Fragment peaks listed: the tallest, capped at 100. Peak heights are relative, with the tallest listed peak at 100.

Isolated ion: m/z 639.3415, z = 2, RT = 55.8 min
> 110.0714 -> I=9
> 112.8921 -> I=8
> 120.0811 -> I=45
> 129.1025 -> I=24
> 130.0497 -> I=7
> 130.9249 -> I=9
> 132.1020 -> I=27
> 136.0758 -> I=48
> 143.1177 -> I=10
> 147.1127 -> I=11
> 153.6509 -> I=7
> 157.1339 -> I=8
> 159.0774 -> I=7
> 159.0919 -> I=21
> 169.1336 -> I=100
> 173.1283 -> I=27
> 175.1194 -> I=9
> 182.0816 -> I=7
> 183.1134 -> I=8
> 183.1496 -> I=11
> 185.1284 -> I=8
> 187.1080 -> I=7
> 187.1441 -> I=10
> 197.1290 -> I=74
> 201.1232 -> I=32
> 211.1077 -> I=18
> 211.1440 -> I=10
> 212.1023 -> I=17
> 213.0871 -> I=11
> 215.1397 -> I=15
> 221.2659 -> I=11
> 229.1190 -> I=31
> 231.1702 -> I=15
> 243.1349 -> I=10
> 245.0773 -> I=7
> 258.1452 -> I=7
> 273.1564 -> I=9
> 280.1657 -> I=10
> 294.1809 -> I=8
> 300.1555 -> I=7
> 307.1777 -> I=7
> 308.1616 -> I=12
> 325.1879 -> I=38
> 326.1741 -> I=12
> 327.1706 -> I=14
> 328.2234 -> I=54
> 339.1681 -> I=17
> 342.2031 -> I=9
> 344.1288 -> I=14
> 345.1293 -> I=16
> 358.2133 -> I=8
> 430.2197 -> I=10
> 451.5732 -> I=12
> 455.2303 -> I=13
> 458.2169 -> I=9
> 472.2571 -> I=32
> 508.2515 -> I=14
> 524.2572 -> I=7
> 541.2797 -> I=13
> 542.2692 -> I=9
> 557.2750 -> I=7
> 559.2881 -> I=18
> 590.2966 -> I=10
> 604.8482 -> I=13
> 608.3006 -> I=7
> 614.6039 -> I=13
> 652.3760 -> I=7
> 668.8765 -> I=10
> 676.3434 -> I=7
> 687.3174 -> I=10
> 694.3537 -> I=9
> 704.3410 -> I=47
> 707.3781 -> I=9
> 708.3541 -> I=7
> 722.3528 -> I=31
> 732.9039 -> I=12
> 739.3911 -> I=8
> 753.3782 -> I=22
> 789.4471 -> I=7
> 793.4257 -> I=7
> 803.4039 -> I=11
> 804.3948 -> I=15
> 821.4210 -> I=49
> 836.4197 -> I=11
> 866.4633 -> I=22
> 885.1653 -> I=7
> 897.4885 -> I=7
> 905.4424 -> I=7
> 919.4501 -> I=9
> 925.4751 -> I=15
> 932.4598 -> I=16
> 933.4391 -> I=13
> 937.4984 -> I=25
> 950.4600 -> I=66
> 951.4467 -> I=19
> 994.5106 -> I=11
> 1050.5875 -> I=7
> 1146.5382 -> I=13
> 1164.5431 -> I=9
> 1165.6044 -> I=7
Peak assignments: y(1) +L at 132.1020, y(2) +V at 231.1702, y(3) +P at 328.2234, b(2) +NP at 212.1023, b(3) +L at 325.1879, b(4) +F at 472.2571, b(5) +S at 559.2881, b(6) +Y at 722.3528, b(7) +V at 821.4210, b(8) +E at 950.4600, b(3)-H2O at 307.1777, b(3)-NH3 at 308.1616, b(4)-NH3 at 455.2303, b(5)-H2O at 541.2797, b(6)-H2O at 704.3410, b(7)-H2O at 803.4039, b(7)-NH3 at 804.3948, b(8)-H2O at 932.4598, b(8)-NH3 at 933.4391, a(6) at 694.3537, a(7) at 793.4257, internal VEP at 326.1741, internal PLF at 358.2133, internal PLFSYV at 707.3781, F immonium at 120.0811, Y immonium at 136.0758
Matches:
1) NPLFSYVEPVL - secure
Modified residues: none
Molecular formula: C62H92N12O17
Calculated mass: 1276.6703 Da
Share of listed intensity explained: 38%
Neutral mass: 1276.668 Da
Residues the ladder does not order: N1-P2

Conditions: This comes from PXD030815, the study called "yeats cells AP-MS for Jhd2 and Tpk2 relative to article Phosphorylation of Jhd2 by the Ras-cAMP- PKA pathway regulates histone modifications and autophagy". Species sampled: Saccharomyces cerevisiae. The study asks how glucose availability, via the Ras-cAMP-PKA pathway, regulates histone H3K4 trimethylation through phosphorylation of the demethylase Jhd2 by the PKA subunit Tpk2. Affinity purification-mass spectrometry of tagged Jhd2 and Tpk2 from yeast was used to find interacting proteins and to map Jhd2 phosphorylation sites (S321, S340). Conditions of this sample: material: affinity-purified protein complexes from cell lysate; medium: YPD rich medium; time: grown to OD600 1.0; extract: anti-FLAG or IgG bead affinity purification, on-bead trypsin digest. Digested with trypsin. Fragment spectra were generated by HCD and measured on Q Exactive HF.